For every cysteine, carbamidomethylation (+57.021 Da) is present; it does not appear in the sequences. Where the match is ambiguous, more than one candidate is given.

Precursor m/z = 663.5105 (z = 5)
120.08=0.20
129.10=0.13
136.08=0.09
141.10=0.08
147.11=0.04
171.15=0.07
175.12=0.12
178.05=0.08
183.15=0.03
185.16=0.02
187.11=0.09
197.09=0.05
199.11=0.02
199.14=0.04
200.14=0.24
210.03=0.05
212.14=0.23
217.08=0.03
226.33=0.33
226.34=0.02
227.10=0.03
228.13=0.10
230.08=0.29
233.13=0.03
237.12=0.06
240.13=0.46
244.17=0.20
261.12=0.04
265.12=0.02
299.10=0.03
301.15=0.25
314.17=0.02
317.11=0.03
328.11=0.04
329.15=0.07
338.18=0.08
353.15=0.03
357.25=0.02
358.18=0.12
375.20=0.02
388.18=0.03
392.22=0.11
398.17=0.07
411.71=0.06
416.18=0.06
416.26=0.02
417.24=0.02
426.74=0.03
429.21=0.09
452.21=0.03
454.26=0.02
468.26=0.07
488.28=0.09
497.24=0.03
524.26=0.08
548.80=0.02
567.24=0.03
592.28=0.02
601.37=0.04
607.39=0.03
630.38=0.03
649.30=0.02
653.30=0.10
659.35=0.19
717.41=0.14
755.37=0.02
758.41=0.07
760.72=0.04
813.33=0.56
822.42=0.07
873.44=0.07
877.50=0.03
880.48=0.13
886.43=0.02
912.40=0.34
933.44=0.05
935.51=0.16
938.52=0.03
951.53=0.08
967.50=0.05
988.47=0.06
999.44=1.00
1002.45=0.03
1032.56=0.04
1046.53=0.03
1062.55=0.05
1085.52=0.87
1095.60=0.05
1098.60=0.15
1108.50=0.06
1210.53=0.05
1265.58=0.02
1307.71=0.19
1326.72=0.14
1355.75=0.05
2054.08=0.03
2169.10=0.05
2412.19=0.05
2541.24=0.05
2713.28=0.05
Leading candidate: APESDTGDEDQDQERDAVFLKDNHLAIER
Assignment confidence: 90%
PTMs: none
Chemical formula: C137H213N41O55
Calculated monoisotopic mass: 3312.5131 Da
Intensity explained: 10%
Backbone bonds with an ion: 14 of 28
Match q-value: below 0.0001
Protein match: Band 4.1-like protein 1 (Epb41l1, Q9WTP0)
Organism: Rattus norvegicus
Measured neutral mass: 3312.516 Da
Order taken from the database: P2-T6, G7-D8, D10-Q11, Q13-V18, F19-L20, N23-H24, I27-E28
Ions assigned:
m/z 175.12: y1
m/z 417.24: y3
m/z 488.28: y4
m/z 601.37: y5
m/z 426.74: y7++
m/z 967.50: y8
m/z 1095.60: y9
m/z 1355.75: y11
m/z 2054.08: y17
m/z 2169.10: y18
m/z 2412.19: y20
m/z 2541.24: y21
m/z 2713.28: y23
m/z 649.30: y28^5
m/z 141.10: a2
m/z 120.08: F immonium
Further peaks fit a co-eluting peptide: GGDVSVCEWYR/2 at m/z 664.29, with b3 230.08, b4 329.15, y2 338.18, b5 416.18, y3 524.26, y4 653.30, y5 813.33, y6 912.40, y7 999.44

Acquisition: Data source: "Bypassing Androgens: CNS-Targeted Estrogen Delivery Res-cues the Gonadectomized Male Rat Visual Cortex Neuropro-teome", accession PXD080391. Species of origin: Rattus norvegicus. enzyme=trypsin. Instrument of acquisition: Orbitrap Exploris 480.